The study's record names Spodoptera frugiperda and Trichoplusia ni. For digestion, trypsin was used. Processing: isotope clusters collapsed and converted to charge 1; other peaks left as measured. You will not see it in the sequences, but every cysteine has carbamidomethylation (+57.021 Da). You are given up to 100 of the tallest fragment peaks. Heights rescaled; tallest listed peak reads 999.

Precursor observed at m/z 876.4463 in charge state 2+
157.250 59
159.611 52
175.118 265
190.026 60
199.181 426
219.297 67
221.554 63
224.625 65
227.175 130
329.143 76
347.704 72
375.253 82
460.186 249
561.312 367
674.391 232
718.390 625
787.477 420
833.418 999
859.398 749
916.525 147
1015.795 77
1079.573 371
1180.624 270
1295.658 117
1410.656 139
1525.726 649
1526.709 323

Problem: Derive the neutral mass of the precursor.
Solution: By the relation M = (m/z − 1.00728) × 2, M is 1750.878 Da.

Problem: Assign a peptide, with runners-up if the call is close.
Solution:
- IIDDDTYEIISNGKR (secure)

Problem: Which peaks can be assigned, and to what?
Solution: 175.118 (y1), 199.181 (a2), 227.175 (b2), 561.312 (y5), 674.391 (y6), 787.477 (y7), 916.525 (y8), 1079.573 (y9), 1180.624 (y10), 1295.658 (y11), 1525.726 (y13)

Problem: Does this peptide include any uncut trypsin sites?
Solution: n = 1; after K14.